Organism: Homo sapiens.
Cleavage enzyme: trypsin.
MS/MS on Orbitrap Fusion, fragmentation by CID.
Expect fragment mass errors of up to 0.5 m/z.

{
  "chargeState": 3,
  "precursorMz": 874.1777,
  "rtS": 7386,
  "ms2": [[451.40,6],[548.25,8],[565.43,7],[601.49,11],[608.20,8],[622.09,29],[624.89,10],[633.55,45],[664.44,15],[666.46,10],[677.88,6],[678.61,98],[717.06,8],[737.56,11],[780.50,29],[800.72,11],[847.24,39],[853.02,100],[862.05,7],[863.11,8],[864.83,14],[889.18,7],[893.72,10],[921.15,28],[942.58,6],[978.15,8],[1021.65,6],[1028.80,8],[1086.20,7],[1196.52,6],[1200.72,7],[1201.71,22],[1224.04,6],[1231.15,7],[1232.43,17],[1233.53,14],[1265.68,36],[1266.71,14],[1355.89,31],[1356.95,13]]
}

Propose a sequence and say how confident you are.
(+304.21)-K(+304.21)PFNFLPM(+15.99)QINTNK(+304.21)
Reliability: 0.99

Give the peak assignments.
451.40 is y1 | 565.43 is y2 | 666.46 is y3 | 780.50 is y4 | 893.72 is y5 | 1021.65 is y6 | 1265.68 is y8 | 633.55 is y8++ | 942.58 is y13++ | 737.56 is b1 | 622.09 is b5++ | 1355.89 is b6 | 678.61 is b6++ | 800.72 is b8++ | 864.83 is b9++ | 921.15 is b10++ | 978.15 is b11++ | 1028.80 is b12++ | 1266.71 is y8 13C | 1356.95 is b6 13C

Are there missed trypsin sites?
No site was missed.

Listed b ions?
b1, b5, b6, b8, b9, b10, b11 and b12.

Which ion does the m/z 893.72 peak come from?
m/z 893.72: y5, the last 5 residues (INTNK), charge 1+.